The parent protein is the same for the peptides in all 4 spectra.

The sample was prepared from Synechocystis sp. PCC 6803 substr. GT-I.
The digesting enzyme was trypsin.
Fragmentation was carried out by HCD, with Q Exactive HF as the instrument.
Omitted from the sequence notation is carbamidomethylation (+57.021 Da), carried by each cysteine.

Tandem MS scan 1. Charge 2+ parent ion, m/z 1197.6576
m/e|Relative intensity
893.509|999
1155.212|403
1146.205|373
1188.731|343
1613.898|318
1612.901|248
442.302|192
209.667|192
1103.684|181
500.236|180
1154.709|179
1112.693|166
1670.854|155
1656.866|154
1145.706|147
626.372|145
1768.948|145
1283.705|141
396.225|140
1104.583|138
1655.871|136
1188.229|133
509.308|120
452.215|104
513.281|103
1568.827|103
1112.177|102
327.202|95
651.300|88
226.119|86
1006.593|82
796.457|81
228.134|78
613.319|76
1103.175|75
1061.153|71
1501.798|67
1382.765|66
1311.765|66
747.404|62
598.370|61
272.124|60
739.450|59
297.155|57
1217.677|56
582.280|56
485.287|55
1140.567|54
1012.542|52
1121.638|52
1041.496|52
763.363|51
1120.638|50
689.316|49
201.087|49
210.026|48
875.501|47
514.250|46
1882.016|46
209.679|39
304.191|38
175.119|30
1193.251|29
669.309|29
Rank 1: GGLVWILSGEVYNLPPGAEPVVK [confident, 99%]
Peak labels: 226.119: int. PGA | 228.134: b3 | 327.202: b4 | 442.302: y4 | 452.215: int. PPGAE | 485.287: a5 | 513.281: b5 | 598.370: a6 | 626.372: b6 | 739.450: b7 | 747.404: y14-H2O++ | 796.457: y8 | 875.501: y9-H2O | 893.509: y9 | 1006.593: y10 | 1012.542: b10 | 1120.638: y11 | 1121.638: y11 iso1 | 1283.705: y12 | 1382.765: y13 | 1501.798: b14 | 1568.827: y15 | 1655.871: y16 | 1656.866: y16 iso1 | 1768.948: y17 | 1882.016: y18

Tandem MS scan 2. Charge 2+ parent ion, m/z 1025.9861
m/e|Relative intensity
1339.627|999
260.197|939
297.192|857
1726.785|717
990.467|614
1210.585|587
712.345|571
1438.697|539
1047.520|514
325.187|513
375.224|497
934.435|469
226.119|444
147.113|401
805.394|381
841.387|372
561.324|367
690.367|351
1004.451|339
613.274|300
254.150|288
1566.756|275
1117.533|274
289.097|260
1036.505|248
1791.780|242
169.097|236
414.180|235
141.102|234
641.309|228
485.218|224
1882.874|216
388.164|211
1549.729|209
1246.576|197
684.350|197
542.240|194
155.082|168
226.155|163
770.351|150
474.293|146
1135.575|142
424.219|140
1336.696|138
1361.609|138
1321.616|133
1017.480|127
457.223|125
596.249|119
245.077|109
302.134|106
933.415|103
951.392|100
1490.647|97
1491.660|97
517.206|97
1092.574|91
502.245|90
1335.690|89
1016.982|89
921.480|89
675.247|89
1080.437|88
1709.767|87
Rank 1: APGVCQVEYLEDESVDIK [confident, 99%]
Peak labels: 141.102: a2 | 147.113: y1 | 155.082: int. PG | 169.097: b2 | 226.119: b3 | 245.077: int. ED | 254.150: int. PGV | 260.197: y2 | 289.097: int. CQ | 297.192: a4 | 302.134: int. SVD | 325.187: b4 | 375.224: y3 | 388.164: int. VCQ | 414.180: int. PGVC | 457.223: a5 | 474.293: y4 | 485.218: b5 | 517.206: int. CQVE | 542.240: int. PGVCQ | 561.324: y5 | 596.249: b6-NH3 | 613.274: b6 | 641.309: int. PGVCQV | 684.350: a7 | 690.367: y6 | 712.345: b7 | 805.394: y7 | 841.387: b8 | 934.435: y8 | 990.467: y17++ | 1004.451: b9 | 1016.982: precursor-H2O++ | 1017.480: precursor-NH3++ | 1047.520: y9 | 1117.533: b10 | 1210.585: y10 | 1246.576: b11 | 1321.616: y11-H2O | 1339.627: y11 | 1361.609: b12 | 1438.697: y12 | 1490.647: b13 | 1491.660: b13 iso1 | 1549.729: y13-NH3 | 1566.756: y13 | 1709.767: y14-NH3 | 1726.785: y14 | 1791.780: b16 | 1882.874: y16

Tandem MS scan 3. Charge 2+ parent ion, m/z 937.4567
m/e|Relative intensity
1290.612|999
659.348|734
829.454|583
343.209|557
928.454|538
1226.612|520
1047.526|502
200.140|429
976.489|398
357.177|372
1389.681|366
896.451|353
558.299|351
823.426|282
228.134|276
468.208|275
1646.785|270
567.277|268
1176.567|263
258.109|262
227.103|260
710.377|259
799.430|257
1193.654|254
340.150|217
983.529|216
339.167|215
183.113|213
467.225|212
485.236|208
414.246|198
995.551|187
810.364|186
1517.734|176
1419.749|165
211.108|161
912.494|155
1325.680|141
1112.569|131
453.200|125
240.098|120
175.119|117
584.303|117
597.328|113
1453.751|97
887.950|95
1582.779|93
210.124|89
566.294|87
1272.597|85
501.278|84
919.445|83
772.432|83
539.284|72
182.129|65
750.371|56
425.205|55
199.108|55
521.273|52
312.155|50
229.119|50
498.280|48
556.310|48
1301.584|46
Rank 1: QVEQVNEAM(ox)GITGSAPAR [confident, 99%]
Peak labels: 175.119: y1 | 200.140: a2 | 210.124: b2-H2O | 211.108: b2-NH3 | 228.134: b2 | 229.119: int. VE | 240.098: int. EQ-H2O | 258.109: int. EQ | 339.167: b3-H2O | 340.150: b3-NH3 | 343.209: y3 | 357.177: b3 | 414.246: y4 | 467.225: b4-H2O | 468.208: b4-NH3 | 485.236: b4 | 501.278: y5 | 556.310: a5 | 558.299: y6 | 566.294: b5-H2O | 567.277: b5-NH3 | 584.303: b5 | 659.348: y7 | 750.371: y15-H2O++ | 772.432: y8 | 810.364: b7-NH3 | 829.454: y9 | 912.494: y10-CH4SO | 928.454: precursor-H2O++ | 976.489: y10 | 983.529: y11-CH4SO | 1047.526: y11 | 1112.569: y12-CH4SO | 1176.567: y12 | 1226.612: y13-CH4SO | 1272.597: y13-H2O | 1290.612: y13 | 1325.680: y14-CH4SO | 1389.681: y14 | 1517.734: y15 | 1582.779: y16-CH4SO | 1646.785: y16

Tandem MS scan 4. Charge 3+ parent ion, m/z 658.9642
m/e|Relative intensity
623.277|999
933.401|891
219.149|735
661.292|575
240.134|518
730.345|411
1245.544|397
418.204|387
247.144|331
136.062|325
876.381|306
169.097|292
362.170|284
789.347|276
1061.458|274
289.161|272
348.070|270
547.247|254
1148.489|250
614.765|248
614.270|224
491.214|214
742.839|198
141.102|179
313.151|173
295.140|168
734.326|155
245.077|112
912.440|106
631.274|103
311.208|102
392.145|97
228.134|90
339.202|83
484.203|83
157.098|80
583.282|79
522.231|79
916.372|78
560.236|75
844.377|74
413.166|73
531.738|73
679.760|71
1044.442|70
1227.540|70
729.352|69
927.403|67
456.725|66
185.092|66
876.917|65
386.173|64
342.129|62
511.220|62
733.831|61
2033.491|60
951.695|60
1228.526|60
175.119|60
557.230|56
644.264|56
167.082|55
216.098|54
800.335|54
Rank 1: VFDEPAAPSQGSQNEEGGR [confident, 99%]
Peak labels: 141.102: int. PA-CO | 157.098: int. PS-CO | 167.082: int. PS-H2O | 169.097: int. PA | 175.119: y1 | 185.092: int. PS | 216.098: int. SQ | 219.149: a2 | 240.134: int. PAA | 245.077: int. DE | 247.144: b2 | 289.161: y3 | 295.140: int. PSQ-H2O | 313.151: int. PSQ | 342.129: int. DEP | 362.170: b3 | 386.173: y7-H2O++ | 392.145: int. FDE | 413.166: int. DEPA | 418.204: y4 | 491.214: b4 | 522.231: y10-H2O++ | 547.247: y5 | 614.270: y12-H2O++ | 614.765: y12-NH3++ | 623.277: y12++ | 644.264: y6-NH3 | 661.292: y6 | 730.345: b7 | 733.831: y15-H2O++ | 734.326: y15-NH3++ | 742.839: y15++ | 789.347: y7 | 876.381: y8 | 916.372: y9-NH3 | 933.401: y9 | 1044.442: y10-NH3 | 1061.458: y10 | 1148.489: y11 | 1227.540: y12-H2O | 1228.526: y12-NH3 | 1245.544: y12

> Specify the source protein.
DNA-directed RNA polymerase subunit beta' (rpoC2, P73334).

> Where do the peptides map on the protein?
GGLVWILSGEVYNLPPGAEPVVK (470-492), VFDEPAAPSQGSQNEEGGR (733-751), APGVCQVEYLEDESVDIK (1004-1021), QVEQVNEAMGITGSAPAR (1144-1161).

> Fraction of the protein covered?
They cover 78 of 1317 residues (6%).